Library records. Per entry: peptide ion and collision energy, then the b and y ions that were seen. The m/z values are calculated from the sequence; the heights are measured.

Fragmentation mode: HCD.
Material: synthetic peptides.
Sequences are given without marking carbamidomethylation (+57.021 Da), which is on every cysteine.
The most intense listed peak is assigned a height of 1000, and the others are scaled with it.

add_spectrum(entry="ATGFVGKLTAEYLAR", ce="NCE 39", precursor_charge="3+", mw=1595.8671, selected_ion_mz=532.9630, peaks=[
    (1220.6997,60,"y11"),
    (1121.6313,410,"y10"),
    (1064.6099,100,"y9"),
    (936.5149,800,"y8"),
    (875.4985,10,"b9"),
    (823.4308,1000,"y7"),
    (774.4509,30,"b8"),
    (763.4223,30,"y14(2+)"),
    (722.3832,530,"y6"),
    (712.8984,70,"y13(2+)"),
    (684.3877,20,"y12(2+)"),
    (661.3668,20,"b7"),
    (651.3461,400,"y5"),
    (610.8535,70,"y11(2+)"),
    (561.3193,150,"y10(2+)"),
    (532.8086,90,"y9(2+)"),
    (522.3035,650,"y4"),
    (476.2504,20,"b5"),
    (377.1819,50,"b4"),
    (359.2401,340,"y3"),
    (246.1561,270,"y2"),
    (230.1135,40,"b3"),
    (175.1190,430,"y1"),
    (173.0921,570,"b2")
])

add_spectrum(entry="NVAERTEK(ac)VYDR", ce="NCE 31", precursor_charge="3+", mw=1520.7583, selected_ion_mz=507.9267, peaks=[
    (952.4734,10,"y7"),
    (722.3832,20,"y5"),
    (704.3650,40,"y11(2+)"),
    (654.8307,1000,"y10(2+)"),
    (619.3122,130,"y9(2+)"),
    (554.7909,60,"y8(2+)"),
    (552.2776,40,"y4"),
    (453.2092,60,"y3"),
    (214.1186,50,"b2"),
    (175.1190,70,"y1")
])

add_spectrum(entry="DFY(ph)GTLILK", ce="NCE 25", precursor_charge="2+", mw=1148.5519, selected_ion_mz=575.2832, peaks=[
    (1003.4536,10,"b8"),
    (890.3696,70,"b7"),
    (887.4638,1000,"y7"),
    (777.2855,60,"b6"),
    (664.2014,30,"b5"),
    (644.4341,450,"y6"),
    (587.4127,50,"y5"),
    (563.1537,20,"b4"),
    (517.7697,280,"y8(2+)"),
    (506.1323,130,"b3"),
    (486.3650,60,"y4"),
    (373.2809,120,"y3"),
    (263.1026,270,"b2"),
    (260.1969,310,"y2"),
    (147.1128,190,"y1")
])

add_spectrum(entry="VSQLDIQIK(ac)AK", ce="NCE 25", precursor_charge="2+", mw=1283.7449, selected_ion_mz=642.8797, peaks=[
    (1185.6837,80,"y10"),
    (1138.6466,30,"b10"),
    (1098.6517,120,"y9"),
    (1067.6095,50,"b9"),
    (970.5931,730,"y8"),
    (897.5040,50,"b8"),
    (857.5091,1000,"y7"),
    (784.4199,60,"b7"),
    (742.4822,360,"y6"),
    (656.3614,90,"b6"),
    (629.3981,490,"y5"),
    (593.3455,350,"y10(2+)"),
    (549.8295,430,"y9(2+)"),
    (543.2773,160,"b5"),
    (501.3395,230,"y4"),
    (485.8002,20,"y8(2+)"),
    (429.2582,30,"y7(2+)"),
    (428.2504,200,"b4"),
    (388.2554,280,"y3"),
    (315.1663,310,"b3"),
    (218.1499,160,"y2"),
    (187.1077,100,"b2"),
    (147.1128,90,"y1")
])